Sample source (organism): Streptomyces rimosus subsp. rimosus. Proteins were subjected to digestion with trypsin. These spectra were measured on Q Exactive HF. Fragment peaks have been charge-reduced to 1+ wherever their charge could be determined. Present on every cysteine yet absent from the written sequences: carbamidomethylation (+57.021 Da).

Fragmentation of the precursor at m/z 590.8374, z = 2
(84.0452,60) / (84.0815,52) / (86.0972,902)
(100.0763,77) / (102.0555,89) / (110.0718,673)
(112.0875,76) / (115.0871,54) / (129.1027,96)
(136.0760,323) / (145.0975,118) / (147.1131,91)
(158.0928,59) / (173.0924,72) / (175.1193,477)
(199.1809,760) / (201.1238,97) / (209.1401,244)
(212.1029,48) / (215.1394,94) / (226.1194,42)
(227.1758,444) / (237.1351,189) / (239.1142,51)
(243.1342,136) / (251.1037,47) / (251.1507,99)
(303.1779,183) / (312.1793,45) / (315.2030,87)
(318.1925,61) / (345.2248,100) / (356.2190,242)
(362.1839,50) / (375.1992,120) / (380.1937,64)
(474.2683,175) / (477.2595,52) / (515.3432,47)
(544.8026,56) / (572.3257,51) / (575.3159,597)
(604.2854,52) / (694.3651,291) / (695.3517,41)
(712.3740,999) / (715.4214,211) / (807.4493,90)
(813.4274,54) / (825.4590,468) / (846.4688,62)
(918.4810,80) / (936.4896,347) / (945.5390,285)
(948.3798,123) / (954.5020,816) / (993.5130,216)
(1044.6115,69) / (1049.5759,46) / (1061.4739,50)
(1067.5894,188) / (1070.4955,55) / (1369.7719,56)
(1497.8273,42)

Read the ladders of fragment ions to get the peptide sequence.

The neutral mass calculated from the precursor m/z 590.8374 and charge 2+ is 1179.660 Da.

y series from the C-terminal end, starting value H2O + H+ (19.018):
y1 175.1193: +156.1015 = R
y3 375.1992: +200.0799 = maybe A + E; order not shown
y4 474.2683: +99.0691 = V
y5 575.3159: +101.0476 = T
y6 712.3740: +137.0581 = H
y7 825.4590: +113.0850 = L/I
y8 954.5020: +129.0430 = E
y9 1067.5894: +113.0874 = L/I
The last y ion falls 113.08 short of MH+, which corresponds to L/I

b ions, from the N-terminus, starting at a proton (1.007):
b2 227.1758: +226.1685 = a gap consistent with L/I + L/I
b3 356.2190: +129.0432 = E

So far the sequence reads LLELHTV[gap 200.0799]R, with masses in place of the unread parts. Mass does not tell L from I, so L stands for either.

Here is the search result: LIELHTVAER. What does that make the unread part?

Gap 200.0799 -> AE (200.080)
Whole peptide: calculated 1179.661 Da, measured 1179.660.

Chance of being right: 0.99
Peak labels:
- 84.0452: immonium E-H2O
- 86.0972: immonium L/I
- 102.0555: immonium E
- 110.0718: immonium H
- 112.0875: immonium R-NH3
- 158.0928: y1-NH3
- 175.1193: y1
- 199.1809: a2
- 201.1238: internal-TV
- 215.1394: internal-IE-CO
- 227.1758: b2
- 239.1142: internal-HT
- 243.1342: internal-IE
- 251.1507: internal-LH
- 356.2190: b3
- 362.1839: internal-ELH-H2O
- 375.1992: y3
- 380.1937: internal-ELH
- 474.2683: y4
- 575.3159: y5
- 694.3651: y6-H2O
- 695.3517: y6-NH3
- 712.3740: y6
- 807.4493: y7-H2O
- 825.4590: y7
- 936.4896: y8-H2O
- 954.5020: y8
- 1049.5759: y9-H2O
- 1067.5894: y9